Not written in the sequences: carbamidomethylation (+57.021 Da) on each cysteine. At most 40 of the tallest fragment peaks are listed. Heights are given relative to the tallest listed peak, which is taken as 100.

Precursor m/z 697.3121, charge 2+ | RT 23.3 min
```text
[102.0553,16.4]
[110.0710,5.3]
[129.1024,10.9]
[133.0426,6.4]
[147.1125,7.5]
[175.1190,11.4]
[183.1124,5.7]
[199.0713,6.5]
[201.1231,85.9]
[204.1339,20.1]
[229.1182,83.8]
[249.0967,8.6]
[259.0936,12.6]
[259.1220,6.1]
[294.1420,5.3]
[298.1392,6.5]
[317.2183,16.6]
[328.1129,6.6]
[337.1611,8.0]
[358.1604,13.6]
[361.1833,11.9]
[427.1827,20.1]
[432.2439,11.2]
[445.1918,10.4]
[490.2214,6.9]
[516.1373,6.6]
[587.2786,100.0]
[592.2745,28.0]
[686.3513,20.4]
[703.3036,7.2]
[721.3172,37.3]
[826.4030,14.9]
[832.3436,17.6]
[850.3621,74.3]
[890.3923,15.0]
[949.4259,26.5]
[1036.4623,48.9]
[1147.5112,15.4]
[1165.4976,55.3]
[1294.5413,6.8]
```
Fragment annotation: y1 147.1125, y2 204.1339, y3 317.2183, y4 432.2439, y5 592.2745, y6 721.3172, y7 850.3621, y8 949.4259, y9 1036.4623, y10 1165.4976, y11 1294.5413, b2 229.1182, b3 358.1604, b4 445.1918, y1-H2O 129.1024, y6-H2O 703.3036, y7-H2O 832.3436, b4-H2O 427.1827, a2 201.1231, EE internal 259.0936, immonium E 102.0553, immonium C(cam) 133.0426
Possible identities:
* VEESVEECDLGK 99%
PTMs: only the fixed ones | Chemical formula: C56H92N14O25S | Calculated monoisotopic mass: 1392.6079 Da | Backbone bonds with an ion: 11 of 11 | Protein's organism: Sordaria macrospora | Residues the ladder does not order: none
Looks chimeric with: QHAWSCNEDAGM(+15.99)VPEGER (3+, m/z 696.96): y1 175.1190, b3 337.1611, y3 361.1833, y4 490.2214, y5 587.2786

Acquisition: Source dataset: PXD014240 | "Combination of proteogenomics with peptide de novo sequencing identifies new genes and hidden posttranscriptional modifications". The sample derives from Sordaria macrospora. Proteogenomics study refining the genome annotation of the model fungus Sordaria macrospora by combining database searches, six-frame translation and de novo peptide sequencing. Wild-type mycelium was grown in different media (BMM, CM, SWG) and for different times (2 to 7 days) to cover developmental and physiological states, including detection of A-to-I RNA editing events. The sample: strain: R19027 (wild type); genotype: wild type; genome: PRJNA391581; material: mycelium; time: 7 days; medium: BMM liquid medium; method: trypsin digestion, pH 8. The peptides result from digestion with trypsin.